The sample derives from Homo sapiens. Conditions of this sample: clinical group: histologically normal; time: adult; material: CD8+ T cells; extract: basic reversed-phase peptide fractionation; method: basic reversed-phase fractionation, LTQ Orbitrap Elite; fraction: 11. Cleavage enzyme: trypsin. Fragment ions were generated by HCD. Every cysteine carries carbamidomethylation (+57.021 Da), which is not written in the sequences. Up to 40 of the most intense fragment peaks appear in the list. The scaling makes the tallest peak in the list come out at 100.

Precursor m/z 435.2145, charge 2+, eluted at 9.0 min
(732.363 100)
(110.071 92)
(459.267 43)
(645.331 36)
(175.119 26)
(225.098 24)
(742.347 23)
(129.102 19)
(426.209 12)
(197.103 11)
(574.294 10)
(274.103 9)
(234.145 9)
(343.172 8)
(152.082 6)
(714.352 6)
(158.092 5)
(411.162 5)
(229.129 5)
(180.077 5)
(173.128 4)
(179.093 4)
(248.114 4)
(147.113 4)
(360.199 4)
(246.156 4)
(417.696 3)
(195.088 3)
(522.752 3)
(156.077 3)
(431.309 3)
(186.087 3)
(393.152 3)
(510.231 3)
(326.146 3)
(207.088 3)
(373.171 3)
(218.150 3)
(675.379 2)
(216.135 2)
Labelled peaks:
y1: 175.119
y2: 246.156
y3: 360.199
y4: 459.267
y5: 574.294
y6: 645.331
y7: 732.363
b2: 225.098
b4: 411.162
b5: 510.231
y1-NH3: 158.092
y2-NH3: 229.129
y3-NH3: 343.172
y7-H2O: 714.352
b2-H2O: 207.088
b4-H2O: 393.152
a2: 197.103
precursor-H2O 2+: 426.209
int NA: 186.087
int SAD: 274.103
int SADV: 373.171
imm H: 110.071
Interpretation: HSADVNAR (0.99)
Chemical formula: C34H56N14O13
Error: -0.8 ppm
Explained intensity: 80%
Bond coverage: 7 of 7
Observed mass: 868.414 Da
Order taken from the database: none